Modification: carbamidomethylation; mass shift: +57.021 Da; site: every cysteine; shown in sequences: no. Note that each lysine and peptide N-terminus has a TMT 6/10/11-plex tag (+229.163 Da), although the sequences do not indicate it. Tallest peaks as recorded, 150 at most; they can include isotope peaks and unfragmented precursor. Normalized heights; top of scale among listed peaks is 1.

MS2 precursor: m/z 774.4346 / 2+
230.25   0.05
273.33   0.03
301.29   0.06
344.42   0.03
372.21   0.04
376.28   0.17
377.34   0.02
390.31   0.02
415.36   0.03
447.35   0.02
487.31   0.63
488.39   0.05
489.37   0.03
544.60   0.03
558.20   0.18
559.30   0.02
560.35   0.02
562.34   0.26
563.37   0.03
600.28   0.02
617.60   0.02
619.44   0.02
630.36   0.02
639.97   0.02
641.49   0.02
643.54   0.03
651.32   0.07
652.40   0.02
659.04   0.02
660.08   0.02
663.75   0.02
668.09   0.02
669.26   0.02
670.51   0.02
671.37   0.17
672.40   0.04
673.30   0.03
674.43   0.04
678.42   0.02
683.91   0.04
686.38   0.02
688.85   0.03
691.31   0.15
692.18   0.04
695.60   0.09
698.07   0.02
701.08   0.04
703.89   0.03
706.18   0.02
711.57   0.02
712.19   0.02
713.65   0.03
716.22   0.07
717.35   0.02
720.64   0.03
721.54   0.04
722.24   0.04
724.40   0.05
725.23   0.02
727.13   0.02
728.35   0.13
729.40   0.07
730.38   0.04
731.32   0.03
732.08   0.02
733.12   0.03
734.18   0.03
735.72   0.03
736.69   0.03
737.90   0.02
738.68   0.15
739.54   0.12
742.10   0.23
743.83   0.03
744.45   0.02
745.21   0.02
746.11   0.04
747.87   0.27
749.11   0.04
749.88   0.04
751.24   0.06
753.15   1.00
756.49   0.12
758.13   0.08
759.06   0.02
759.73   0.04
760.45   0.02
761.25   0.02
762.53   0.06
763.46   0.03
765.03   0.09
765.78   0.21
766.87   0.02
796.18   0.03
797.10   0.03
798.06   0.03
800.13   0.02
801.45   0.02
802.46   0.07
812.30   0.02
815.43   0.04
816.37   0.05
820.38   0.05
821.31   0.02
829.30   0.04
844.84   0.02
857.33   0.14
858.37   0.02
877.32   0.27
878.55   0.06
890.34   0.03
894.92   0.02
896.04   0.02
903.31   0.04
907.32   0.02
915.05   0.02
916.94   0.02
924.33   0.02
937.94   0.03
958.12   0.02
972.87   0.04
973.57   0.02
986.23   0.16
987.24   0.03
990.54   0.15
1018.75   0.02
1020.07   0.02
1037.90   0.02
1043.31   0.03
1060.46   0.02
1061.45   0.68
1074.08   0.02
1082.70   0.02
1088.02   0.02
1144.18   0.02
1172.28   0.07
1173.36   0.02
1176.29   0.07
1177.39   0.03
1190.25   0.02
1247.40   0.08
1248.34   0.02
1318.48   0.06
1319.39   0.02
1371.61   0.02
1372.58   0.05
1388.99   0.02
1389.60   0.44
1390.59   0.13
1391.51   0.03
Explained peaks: 376.28 y1, 562.34 y2, 691.31 y3, 820.38 y4, 877.32 y5, 990.54 y6, 1061.45 y7, 1247.40 y9, 372.21 b2, 487.31 b3, 558.20 b4, 671.37 b5, 728.35 b6, 857.33 b7, 986.23 b8, 377.34 y1 isotope, 488.39 b3 isotope, 559.30 b4 isotope, 563.37 y2 isotope, 672.40 b5 isotope, 692.18 y3 isotope, 729.40 b6 isotope, 821.31 y4 isotope, 858.37 b7 isotope, 987.24 b8 isotope, 1248.34 y9 isotope
Possible identities:
1. AADALGEEWK | 0.90
PTMs: only the fixed ones
Molecular formula: C64[13C]8H112N14[15N]2O21
Error: +9.6 ppm
Bond coverage: 9 of 9
Protein: Small ribosomal subunit protein eS6 (RPS6, P62753)
Stretches of unproven order: none

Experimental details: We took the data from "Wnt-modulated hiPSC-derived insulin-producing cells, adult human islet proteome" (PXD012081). Biological source: Homo sapiens. The sample: run type: fraction series; material: hiPSC-derived pancreatic endocrine cells and adult pancreatic islets (mixed in TMT pool); extract: basic pH reversed-phase peptide fraction. Enzymatic digestion was performed using trypsin. Peptides were fragmented with CID and the spectra were recorded on Orbitrap Fusion. Low-resolution MS/MS; allow 0.5 m/z on fragment masses.